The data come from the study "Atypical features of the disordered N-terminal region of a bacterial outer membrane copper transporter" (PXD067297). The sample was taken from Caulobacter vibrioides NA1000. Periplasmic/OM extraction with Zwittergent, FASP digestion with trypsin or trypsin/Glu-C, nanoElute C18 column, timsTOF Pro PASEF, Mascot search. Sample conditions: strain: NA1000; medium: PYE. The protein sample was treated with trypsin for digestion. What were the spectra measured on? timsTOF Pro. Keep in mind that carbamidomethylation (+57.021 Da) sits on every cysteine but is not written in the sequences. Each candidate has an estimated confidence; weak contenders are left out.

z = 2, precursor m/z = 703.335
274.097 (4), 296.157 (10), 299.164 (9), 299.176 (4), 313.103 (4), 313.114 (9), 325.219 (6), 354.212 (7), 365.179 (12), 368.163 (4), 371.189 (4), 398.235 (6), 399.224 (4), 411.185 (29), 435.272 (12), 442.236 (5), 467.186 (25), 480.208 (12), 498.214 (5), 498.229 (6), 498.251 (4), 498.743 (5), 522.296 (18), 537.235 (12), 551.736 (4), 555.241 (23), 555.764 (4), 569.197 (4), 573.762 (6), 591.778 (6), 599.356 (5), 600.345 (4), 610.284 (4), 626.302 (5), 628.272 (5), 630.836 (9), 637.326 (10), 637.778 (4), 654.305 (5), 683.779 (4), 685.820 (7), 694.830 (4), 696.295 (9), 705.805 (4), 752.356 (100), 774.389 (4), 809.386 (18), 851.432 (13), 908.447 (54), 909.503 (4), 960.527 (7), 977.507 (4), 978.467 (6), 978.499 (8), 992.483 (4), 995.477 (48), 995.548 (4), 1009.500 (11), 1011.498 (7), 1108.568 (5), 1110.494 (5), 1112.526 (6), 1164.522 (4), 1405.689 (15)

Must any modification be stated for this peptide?
Yes. The peptide carries the following: cyclisation to pyroglutamate on the N-terminus.

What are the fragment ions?
435.272 is y3; 522.296 is y4; 637.326 is y5; 752.356 is y6; 851.432 is y7; 908.447 is y8; 995.477 is y9; 498.251 is y9(2+); 1110.494 is y10; 555.764 is y10(2+); 296.157 is b3; 411.185 is b4; 498.214 is b5; 555.241 is b6; 654.305 is b7; 368.163 is y6-NH3(2+); 978.467 is y9-NH3; 1164.522 is y11-NH3; 480.208 is b5-H2O; 537.235 is b6-H2O; 694.830 is p-NH3(2+)

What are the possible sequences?
(-17.03)-QIADSGVDDSIFR 99%

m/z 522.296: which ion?
The annotation at m/z 522.296 is y4, which stands for the last 4 residues (SIFR), charge 1+.